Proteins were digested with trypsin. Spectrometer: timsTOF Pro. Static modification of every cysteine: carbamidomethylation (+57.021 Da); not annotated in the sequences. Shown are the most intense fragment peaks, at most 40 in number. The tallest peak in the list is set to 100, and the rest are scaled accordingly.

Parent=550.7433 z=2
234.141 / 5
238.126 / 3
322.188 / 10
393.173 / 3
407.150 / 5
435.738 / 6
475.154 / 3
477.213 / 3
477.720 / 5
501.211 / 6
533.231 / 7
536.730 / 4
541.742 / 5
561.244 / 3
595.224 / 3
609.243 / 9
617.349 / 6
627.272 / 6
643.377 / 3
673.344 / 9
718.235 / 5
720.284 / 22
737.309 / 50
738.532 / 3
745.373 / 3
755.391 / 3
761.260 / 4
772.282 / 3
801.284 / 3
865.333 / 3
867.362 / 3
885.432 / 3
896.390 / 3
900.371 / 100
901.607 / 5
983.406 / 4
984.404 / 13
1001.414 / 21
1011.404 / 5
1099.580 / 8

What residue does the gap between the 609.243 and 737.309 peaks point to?
The separation is 128.066, consistent with glutamine (Q) at residue mass 128.059.

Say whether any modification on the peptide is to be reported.
No reportable modification.

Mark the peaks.
m/z 234.14: y2 +SK
m/z 609.24: y5 +DME
m/z 737.31: y6 +Q
m/z 900.37: y7 +Y
m/z 1001.41: y8 +T
m/z 501.21: y8^2+
m/z 867.36: b7
m/z 720.28: y6-NH3
m/z 983.41: y8-H2O
m/z 984.40: y8-NH3
m/z 541.74: p-H2O^2+
m/z 393.17: internal TYQ
m/z 407.15: internal YQD

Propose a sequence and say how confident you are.
VTYQDMESK
How sure: very high, 98%

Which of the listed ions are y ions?
y2, y5, y6, y7 and y8.

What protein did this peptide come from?
Glutathione reductase (PDIGIT_LOCUS11830, A0A9W4UPE5), residues 315 to 323.